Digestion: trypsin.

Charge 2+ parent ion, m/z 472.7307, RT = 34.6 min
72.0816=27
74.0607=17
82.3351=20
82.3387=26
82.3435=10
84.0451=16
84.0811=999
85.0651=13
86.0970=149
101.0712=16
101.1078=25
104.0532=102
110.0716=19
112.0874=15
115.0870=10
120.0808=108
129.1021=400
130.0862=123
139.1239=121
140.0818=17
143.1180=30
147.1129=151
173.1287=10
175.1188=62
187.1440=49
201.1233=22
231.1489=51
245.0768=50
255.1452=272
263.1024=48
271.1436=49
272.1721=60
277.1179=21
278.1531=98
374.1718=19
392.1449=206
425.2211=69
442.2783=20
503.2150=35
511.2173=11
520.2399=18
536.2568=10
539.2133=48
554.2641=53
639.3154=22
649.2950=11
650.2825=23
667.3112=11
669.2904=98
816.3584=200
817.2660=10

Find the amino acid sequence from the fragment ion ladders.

The neutral mass of the precursor (m/z 472.7307, 2+) is 943.447 Da.

y ions: C-terminus first, starting mass water plus a proton (19.018):
y1 147.1129: +128.0951 = K
y2 278.1531: +131.0402 = M
y3 425.2211: +147.0680 = F
y4 554.2641: +129.0430 = E
y5 669.2904: +115.0263 = D
y6 816.3584: +147.0680 = F
From the end of the y ladder to the whole peptide (MH+): 128.10 = K

Beginning at a proton (1.007), read the b ions from the N-terminus:
b? 520.2399: +519.2326 = unidentified residues
b? 667.3112: +147.0713 = F
From: last b ion; to: whole peptide (MH+ - H2O); difference: 259.13 = a gap, perhaps K + M

Spectrum assigned to KFDEFMK (calc. 943.447 Da).

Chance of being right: 99%
Interpreted peaks:
immonium K-17 84.0811
y(1)-18 129.1021
internal FDE 392.1449
y(6) 816.3584
y(1) 147.1129
y(1)-17 130.0862
immonium F 120.0808
immonium M 104.0532
y(2) 278.1531
y(5) 669.2904
y(3) 425.2211
y(4) 554.2641
internal FDEF 539.2133
b(4)-17 503.2150
a(1) 101.1078
b(5)-17 650.2825
a(5) 639.3154
b(3)-17 374.1718
b(4) 520.2399
immonium E-18 84.0451
b(5)-18 649.2950
b(5) 667.3112
y(4)-18 536.2568